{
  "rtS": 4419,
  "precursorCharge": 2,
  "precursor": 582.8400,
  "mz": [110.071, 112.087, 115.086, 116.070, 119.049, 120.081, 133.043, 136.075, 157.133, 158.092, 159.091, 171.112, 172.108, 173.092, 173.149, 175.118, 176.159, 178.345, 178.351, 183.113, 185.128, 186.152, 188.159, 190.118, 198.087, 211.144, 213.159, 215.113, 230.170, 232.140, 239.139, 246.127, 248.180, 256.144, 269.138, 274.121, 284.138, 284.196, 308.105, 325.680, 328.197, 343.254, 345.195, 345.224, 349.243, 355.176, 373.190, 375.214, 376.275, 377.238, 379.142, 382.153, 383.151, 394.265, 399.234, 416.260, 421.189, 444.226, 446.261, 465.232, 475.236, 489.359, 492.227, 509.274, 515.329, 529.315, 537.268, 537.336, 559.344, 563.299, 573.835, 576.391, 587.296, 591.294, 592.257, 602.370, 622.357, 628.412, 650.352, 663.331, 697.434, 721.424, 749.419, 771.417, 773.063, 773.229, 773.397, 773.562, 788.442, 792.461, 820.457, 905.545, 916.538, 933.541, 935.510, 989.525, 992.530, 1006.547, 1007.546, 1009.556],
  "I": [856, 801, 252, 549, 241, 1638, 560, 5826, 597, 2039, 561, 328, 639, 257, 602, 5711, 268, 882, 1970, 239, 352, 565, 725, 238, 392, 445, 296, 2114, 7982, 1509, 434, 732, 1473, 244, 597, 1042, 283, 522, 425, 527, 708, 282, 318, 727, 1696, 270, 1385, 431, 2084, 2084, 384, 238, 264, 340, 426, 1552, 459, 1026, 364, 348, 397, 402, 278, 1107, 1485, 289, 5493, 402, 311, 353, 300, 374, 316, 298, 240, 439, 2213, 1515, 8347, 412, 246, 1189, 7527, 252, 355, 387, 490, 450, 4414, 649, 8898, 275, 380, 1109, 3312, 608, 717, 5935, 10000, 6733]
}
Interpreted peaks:
112.087 → Imm-R-NH3
120.081 → Imm-F
133.043 → Imm-C(cam)
157.133 → internal-AI-CO
158.092 → y1-NH3
171.112 → internal-VA
175.118 → y1
185.128 → internal-AI
213.159 → internal-LV
215.113 → y2-NH3
230.170 → intact tag
232.140 → y2
246.127 → internal-C[Carbamidomethyl]L-CO
274.121 → internal-C[Carbamidomethyl]L
284.196 → internal-LVA
328.197 → y3-NH3
345.224 → y3
349.243 → a1
373.190 → internal-C[Carbamidomethyl]LV
377.238 → b1
399.234 → y4-NH3
416.260 → y4
444.226 → internal-C[Carbamidomethyl]LVA
509.274 → a2
515.329 → y5
537.268 → b2
573.835 → prec-H2O²⁺
622.357 → a3
628.412 → y6
650.352 → b3
721.424 → a4
749.419 → b4
771.417 → y7-NH3
788.442 → y7
792.461 → a5
820.457 → b5
905.545 → a6
933.541 → b6
Interpretation: [TMT6plex]-FC[Carbamidomethyl]LVAIGR, 0.99
Elemental formula: C50[13C]4H90N13[15N]O12S; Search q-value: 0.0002; Neutral mass: 1163.665 Da; Order taken from the database: none

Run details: The study covers Homo sapiens and Mus musculus. Sample details: material: patient-derived xenograft tumor; clinical group: ER-positive breast cancer; fraction: 04. Cleavage enzyme: trypsin. Instrument = LTQ Orbitrap; fragmentation = HCD.